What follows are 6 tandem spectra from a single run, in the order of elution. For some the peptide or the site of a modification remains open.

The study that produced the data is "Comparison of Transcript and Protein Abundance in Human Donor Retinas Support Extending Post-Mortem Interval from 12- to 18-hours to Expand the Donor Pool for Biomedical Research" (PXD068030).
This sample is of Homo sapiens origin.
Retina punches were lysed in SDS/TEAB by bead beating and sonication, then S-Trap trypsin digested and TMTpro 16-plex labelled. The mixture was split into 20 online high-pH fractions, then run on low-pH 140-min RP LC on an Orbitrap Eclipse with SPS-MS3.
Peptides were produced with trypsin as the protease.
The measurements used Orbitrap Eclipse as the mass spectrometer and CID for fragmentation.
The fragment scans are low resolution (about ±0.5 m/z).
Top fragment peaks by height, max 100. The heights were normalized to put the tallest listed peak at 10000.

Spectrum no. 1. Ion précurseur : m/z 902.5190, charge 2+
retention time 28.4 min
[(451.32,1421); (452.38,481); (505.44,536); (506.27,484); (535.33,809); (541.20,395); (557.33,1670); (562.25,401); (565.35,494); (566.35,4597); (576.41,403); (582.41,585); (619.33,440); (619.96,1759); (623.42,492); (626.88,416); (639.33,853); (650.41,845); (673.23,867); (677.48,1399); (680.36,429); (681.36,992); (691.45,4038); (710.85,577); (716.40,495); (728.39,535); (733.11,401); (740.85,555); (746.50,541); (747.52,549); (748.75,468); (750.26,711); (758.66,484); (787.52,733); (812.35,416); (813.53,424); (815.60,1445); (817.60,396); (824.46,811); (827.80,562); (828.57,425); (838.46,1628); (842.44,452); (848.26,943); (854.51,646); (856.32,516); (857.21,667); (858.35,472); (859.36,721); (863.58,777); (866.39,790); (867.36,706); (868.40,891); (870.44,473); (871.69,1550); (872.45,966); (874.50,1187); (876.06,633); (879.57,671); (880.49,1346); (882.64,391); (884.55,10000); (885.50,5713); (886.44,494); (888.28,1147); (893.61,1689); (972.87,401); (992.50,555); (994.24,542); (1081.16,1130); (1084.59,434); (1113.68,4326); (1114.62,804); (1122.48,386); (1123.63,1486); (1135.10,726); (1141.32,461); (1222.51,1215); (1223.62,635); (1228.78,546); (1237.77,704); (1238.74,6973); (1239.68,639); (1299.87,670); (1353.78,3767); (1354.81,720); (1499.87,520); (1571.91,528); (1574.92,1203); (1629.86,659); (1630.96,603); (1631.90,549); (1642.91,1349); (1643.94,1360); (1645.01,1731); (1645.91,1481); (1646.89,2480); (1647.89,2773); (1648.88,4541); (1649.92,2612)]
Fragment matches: [(451.32, "y(1)"), (566.35, "y(2)"), (681.36, "y(3)"), (1113.68, "y(4)"), (557.33, "y(4)^2+"), (1228.78, "y(5)"), (1299.87, "y(6)"), (650.41, "y(6)^2+"), (505.44, "b(2)"), (576.41, "b(3)"), (691.45, "b(4)"), (1123.63, "b(5)"), (1238.74, "b(6)"), (619.96, "b(6)^2+"), (1353.78, "b(7)"), (677.48, "b(7)^2+"), (893.61, "prec-H2O^2+"), (452.38, "y(1) M+1"), (1114.62, "y(4) M+1"), (1239.68, "b(6) M+1"), (1354.81, "b(7) M+1")]
Best match: [TMTpro]-AEADK[TMTpro]N[Deamidated]DK[TMTpro], near certain

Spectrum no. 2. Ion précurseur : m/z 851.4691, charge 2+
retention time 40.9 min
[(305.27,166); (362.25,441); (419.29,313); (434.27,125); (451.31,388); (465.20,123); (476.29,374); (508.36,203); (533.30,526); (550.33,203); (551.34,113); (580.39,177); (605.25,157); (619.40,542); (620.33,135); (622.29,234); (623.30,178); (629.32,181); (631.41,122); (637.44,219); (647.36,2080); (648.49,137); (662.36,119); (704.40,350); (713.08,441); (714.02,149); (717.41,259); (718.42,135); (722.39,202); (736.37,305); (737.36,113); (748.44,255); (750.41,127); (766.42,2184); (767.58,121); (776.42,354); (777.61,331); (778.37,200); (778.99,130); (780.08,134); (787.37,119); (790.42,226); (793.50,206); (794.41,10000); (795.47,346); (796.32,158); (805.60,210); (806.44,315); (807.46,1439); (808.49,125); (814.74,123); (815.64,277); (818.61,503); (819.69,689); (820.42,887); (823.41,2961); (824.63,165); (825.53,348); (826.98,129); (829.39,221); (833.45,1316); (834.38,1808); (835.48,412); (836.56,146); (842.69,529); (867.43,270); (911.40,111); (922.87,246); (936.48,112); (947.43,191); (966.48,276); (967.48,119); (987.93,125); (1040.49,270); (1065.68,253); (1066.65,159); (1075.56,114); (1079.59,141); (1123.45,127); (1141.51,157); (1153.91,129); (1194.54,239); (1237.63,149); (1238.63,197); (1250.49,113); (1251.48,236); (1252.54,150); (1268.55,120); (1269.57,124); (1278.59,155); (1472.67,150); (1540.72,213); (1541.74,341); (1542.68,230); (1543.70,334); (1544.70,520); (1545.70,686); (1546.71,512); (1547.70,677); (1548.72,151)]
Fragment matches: [(451.31, "y(1)"), (508.36, "y(2)"), (637.44, "y(3)"), (766.42, "y(4)"), (867.43, "y(5)"), (966.48, "y(6)"), (736.37, "b(4)"), (1065.68, "b(7)"), (1194.54, "b(8)"), (1251.48, "b(9)"), (748.44, "y(4)-H2O"), (807.46, "a(5)"), (737.36, "b(4) M+1"), (767.58, "y(4) M+1"), (967.48, "y(6) M+1"), (1066.65, "b(7) M+1"), (1252.54, "b(9) M+1")]
Best match: [TMTpro]-C[Carbamidomethyl]GTIVTEEGK[TMTpro], very likely

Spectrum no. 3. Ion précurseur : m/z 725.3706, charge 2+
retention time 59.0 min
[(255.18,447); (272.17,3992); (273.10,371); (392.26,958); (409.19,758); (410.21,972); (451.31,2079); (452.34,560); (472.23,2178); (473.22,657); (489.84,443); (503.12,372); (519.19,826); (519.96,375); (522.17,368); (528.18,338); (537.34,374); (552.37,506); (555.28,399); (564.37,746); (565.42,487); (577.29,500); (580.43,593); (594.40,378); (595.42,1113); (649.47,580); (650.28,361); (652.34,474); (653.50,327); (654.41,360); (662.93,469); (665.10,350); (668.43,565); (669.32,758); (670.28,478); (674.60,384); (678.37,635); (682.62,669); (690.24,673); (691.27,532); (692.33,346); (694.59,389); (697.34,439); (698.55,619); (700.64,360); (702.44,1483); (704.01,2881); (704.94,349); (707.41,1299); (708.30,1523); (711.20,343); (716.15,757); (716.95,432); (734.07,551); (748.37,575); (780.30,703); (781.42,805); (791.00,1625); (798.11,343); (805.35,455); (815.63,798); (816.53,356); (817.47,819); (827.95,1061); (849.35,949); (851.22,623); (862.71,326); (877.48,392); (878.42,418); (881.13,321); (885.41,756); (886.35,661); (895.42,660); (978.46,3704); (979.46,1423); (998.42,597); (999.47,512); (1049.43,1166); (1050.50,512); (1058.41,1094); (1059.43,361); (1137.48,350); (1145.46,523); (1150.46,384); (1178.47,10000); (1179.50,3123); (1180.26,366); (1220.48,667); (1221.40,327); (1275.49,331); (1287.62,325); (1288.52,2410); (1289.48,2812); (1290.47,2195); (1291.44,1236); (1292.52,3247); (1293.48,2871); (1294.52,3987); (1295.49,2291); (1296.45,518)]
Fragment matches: [(272.17, "y(2)"), (472.23, "y(4)"), (748.37, "y(6)"), (895.42, "y(7)"), (1058.41, "y(8)"), (392.26, "b(1)"), (555.28, "b(2)"), (702.44, "b(3)"), (849.35, "b(4)"), (978.46, "b(5)"), (1049.43, "b(6)"), (1178.47, "b(7)"), (1275.49, "b(8)"), (255.18, "y(2)-NH3"), (877.48, "y(7)-H2O"), (878.42, "y(7)-NH3"), (537.34, "b(2)-H2O"), (473.22, "y(4) M+1"), (979.46, "b(5) M+1"), (1050.50, "b(6) M+1"), (1059.43, "y(8) M+1"), (1179.50, "b(7) M+1")]
Best match: [TMTpro]-SYFFEAEPR, near certain

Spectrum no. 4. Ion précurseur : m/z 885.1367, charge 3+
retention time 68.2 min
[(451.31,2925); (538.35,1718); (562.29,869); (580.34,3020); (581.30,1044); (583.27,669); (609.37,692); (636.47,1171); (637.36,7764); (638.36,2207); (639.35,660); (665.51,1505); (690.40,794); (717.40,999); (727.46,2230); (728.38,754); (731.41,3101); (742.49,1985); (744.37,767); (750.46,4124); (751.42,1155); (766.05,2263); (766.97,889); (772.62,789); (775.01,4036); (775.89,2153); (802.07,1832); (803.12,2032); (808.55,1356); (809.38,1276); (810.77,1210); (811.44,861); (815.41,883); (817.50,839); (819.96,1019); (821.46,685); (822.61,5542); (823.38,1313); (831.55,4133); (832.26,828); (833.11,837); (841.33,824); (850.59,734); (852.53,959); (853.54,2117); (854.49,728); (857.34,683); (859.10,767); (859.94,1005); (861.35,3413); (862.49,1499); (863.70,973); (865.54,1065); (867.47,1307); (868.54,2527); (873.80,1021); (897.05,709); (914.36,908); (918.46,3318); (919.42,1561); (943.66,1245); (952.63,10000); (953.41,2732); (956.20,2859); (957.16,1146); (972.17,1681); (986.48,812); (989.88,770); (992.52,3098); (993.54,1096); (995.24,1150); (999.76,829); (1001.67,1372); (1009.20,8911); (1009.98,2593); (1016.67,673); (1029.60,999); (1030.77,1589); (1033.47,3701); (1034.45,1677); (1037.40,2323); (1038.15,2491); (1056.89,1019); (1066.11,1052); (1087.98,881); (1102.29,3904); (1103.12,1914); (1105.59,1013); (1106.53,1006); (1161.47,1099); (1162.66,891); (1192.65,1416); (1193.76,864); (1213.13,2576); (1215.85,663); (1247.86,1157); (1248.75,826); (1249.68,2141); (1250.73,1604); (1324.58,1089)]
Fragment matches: [(451.31, "y(1)"), (580.34, "y(2)"), (637.36, "y(3)"), (750.46, "y(4)"), (992.52, "y(6)"), (1105.59, "y(7)"), (1192.65, "y(8)"), (665.51, "y(9)^2+"), (811.44, "y(11)^2+"), (868.54, "y(12)^2+"), (562.29, "b(2)"), (690.40, "b(3)"), (918.46, "b(5)"), (1033.47, "b(6)"), (1161.47, "b(7)"), (1324.58, "b(8)"), (731.41, "b(9)^2+"), (775.01, "b(10)^2+"), (831.55, "b(11)^2+"), (952.63, "b(13)^2+"), (1009.20, "b(14)^2+"), (1102.29, "b(16)^2+"), (822.61, "b(11)-H2O^2+"), (581.30, "y(2) M+1"), (638.36, "y(3) M+1"), (751.42, "y(4) M+1"), (919.42, "b(5) M+1"), (993.54, "y(6) M+1"), (1034.45, "b(6) M+1"), (1162.66, "b(7) M+1"), (1193.76, "y(8) M+1")]
Best match: [TMTpro]-QEQIDN[Deamidated]QYHSLLELGEK[TMTpro], very likely

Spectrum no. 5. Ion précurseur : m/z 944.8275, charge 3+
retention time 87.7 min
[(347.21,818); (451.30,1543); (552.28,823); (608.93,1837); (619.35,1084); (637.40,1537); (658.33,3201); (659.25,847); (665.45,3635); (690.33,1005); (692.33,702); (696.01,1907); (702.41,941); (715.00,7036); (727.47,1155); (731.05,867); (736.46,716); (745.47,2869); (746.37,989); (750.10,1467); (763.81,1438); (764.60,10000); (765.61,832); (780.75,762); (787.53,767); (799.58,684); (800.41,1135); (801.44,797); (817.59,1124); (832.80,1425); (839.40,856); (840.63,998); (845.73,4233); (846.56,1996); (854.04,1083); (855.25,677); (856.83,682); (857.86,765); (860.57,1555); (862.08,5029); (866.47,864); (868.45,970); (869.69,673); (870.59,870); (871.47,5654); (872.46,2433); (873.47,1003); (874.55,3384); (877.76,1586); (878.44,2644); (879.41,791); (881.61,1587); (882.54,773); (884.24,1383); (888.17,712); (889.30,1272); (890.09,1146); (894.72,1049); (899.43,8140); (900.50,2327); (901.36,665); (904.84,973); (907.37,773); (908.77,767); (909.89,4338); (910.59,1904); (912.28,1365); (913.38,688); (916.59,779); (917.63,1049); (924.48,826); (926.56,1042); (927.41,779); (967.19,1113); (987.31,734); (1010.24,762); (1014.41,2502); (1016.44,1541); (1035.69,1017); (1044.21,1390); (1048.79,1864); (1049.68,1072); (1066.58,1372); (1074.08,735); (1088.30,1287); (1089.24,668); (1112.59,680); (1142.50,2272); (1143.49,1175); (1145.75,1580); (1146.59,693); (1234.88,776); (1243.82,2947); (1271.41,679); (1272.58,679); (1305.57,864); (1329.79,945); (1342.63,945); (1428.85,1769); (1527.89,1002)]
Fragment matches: [(347.21, "y(3)"), (658.33, "y(6)"), (745.47, "y(7)"), (899.43, "y(9)"), (1014.41, "y(10)"), (1142.50, "y(12)"), (1305.57, "y(13)"), (1329.79, "b(10)"), (665.45, "b(10)^2+"), (1428.85, "b(11)"), (715.00, "b(11)^2+"), (1527.89, "b(12)"), (764.60, "b(12)^2+"), (845.73, "b(13)^2+"), (874.55, "b(14)^2+"), (909.89, "b(15)^2+"), (1088.30, "b(19)^2+"), (1243.82, "b(22)^2+"), (1035.69, "b(18)-H2O^2+"), (1234.88, "b(22)-H2O^2+"), (659.25, "y(6) M+1"), (746.37, "y(7) M+1"), (900.50, "y(9) M+1"), (1143.49, "y(12) M+1")]
Best match: [TMTpro]-AGQTLQAELLVVYGADPGSPDVN[Deamidated]GR, likely

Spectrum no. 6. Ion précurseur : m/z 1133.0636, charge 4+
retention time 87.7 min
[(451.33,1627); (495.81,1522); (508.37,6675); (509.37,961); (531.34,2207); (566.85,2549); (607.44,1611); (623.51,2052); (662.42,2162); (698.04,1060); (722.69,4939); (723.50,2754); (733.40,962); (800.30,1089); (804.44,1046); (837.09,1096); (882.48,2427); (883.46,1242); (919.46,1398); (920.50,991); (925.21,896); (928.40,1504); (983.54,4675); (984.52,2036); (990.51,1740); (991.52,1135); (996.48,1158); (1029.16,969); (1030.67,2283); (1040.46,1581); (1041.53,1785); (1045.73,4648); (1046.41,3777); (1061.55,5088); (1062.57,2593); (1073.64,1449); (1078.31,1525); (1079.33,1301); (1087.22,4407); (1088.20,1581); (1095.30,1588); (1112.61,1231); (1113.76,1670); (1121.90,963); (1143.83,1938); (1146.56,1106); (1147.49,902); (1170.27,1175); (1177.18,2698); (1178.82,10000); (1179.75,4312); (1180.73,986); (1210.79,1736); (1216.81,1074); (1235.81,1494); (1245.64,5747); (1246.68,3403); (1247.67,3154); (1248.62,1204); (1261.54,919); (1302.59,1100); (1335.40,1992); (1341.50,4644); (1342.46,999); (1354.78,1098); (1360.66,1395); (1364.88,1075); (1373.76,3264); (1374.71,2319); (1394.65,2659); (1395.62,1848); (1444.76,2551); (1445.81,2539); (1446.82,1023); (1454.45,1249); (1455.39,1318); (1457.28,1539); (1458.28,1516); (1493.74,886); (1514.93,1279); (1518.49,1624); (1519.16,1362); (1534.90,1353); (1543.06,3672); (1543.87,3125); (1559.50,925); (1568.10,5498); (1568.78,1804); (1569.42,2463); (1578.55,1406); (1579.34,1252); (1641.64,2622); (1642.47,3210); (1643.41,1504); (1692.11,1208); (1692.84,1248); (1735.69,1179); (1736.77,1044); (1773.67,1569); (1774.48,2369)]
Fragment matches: [(451.33, "y(1)"), (508.37, "y(2)"), (607.44, "y(3)"), (882.48, "y(5)"), (983.54, "y(6)"), (1146.56, "y(7)"), (1247.67, "y(8)"), (1394.65, "y(9)"), (698.04, "y(9)^2+"), (1493.74, "y(10)"), (925.21, "y(13)^2+"), (1073.64, "y(15)^2+"), (1178.82, "y(17)^2+"), (1457.28, "y(22)^2+"), (1543.06, "y(24)^2+"), (1578.55, "y(25)^2+"), (1642.47, "y(26)^2+"), (662.42, "b(3)"), (733.40, "b(4)"), (804.44, "b(5)"), (919.46, "b(6)"), (990.51, "b(7)"), (1061.55, "b(8)"), (1245.64, "b(10)"), (1373.76, "b(11)"), (1444.76, "b(12)"), (1030.67, "b(18)^2+"), (1087.22, "b(19)^2+"), (1143.83, "b(20)^2+"), (1454.45, "b(25)^2+"), (1518.49, "b(26)^2+"), (1568.10, "b(27)^2+"), (1692.11, "b(29)^2+"), (1773.67, "b(30)^2+"), (509.37, "y(2) M+1"), (883.46, "y(5) M+1"), (920.50, "b(6) M+1"), (984.52, "y(6) M+1"), (991.52, "b(7) M+1"), (1062.57, "b(8) M+1"), (1147.49, "y(7) M+1"), (1246.68, "b(10) M+1"), (1248.62, "y(8) M+1"), (1374.71, "b(11) M+1"), (1395.62, "y(9) M+1"), (1445.81, "b(12) M+1")]
Best match: [TMTpro]-DLEAADAAALQAGNGEEEILPHC[Carbamidomethyl]NLQVFTYTC[Carbamidomethyl]DVGK[TMTpro] as its M+1 isotope, very likely; [TMTpro]-DLEAADAAALQAGN[Deamidated]GEEEILPHC[Carbamidomethyl]NLQVFTYTC[Carbamidomethyl]DVGK[TMTpro], long shot